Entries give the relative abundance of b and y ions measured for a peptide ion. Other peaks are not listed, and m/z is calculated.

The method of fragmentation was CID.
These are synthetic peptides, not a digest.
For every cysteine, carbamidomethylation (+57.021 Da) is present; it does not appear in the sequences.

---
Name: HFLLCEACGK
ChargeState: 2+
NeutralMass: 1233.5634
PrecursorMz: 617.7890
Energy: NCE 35
peaks:
  950.44: 999  # y8
  285.13: 440  # b2
  837.36: 400  # y7
  1097.51: 290  # y9
  724.28: 250  # y6
  511.30: 170  # b4
  398.22: 90  # b3
  435.20: 90  # y4
  800.38: 90  # b6
  564.24: 80  # y5
  871.41: 80  # b7
  364.16: 60  # y3
  1031.44: 60  # b8
  549.26: 40  # y9^2+
  671.33: 40  # b5
  1088.47: 40  # b9
  204.13: 20  # y2
  436.21: 20  # b7^2+
  544.74: 10  # b9^2+

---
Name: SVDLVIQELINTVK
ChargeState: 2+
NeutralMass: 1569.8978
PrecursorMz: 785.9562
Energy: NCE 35
peaks:
  1156.69: 999  # y10
  1057.63: 929  # y9
  944.54: 589  # y8
  692.91: 270  # y12^2+
  415.22: 260  # b4
  816.48: 230  # y7
  461.27: 180  # y4
  687.44: 160  # y6
  742.44: 150  # y13^2+
  574.36: 130  # y5
  627.37: 120  # b6
  514.29: 110  # b5
  755.43: 110  # b7
  1325.73: 90  # b12
  1384.80: 90  # y12
  635.39: 70  # y11^2+
  347.23: 60  # y3
  1424.80: 60  # b13
  1110.64: 50  # b10
  246.18: 40  # y2
  578.85: 40  # y10^2+
  1224.68: 30  # b11
  1269.78: 30  # y11
  302.13: 20  # b3
  408.74: 20  # y7^2+
  472.77: 20  # y8^2+
  884.47: 20  # b8
  997.56: 20  # b9

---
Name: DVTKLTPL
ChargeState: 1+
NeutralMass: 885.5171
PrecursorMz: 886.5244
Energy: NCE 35
peaks:
  658.38: 999  # b6
  444.25: 170  # b4
  557.33: 160  # b5
  771.50: 50  # y7
  672.43: 40  # y6
  755.43: 30  # b7
  571.38: 20  # y5
  316.15: 10  # b3

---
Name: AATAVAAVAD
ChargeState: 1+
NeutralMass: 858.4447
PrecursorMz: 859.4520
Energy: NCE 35
peaks:
  655.38: 999  # b8
  726.41: 649  # b9
  556.31: 300  # b7
  485.27: 60  # b6
  414.23: 30  # b5
  788.41: 30  # y9
  446.22: 10  # y5
  545.29: 10  # y6
  717.38: 10  # y8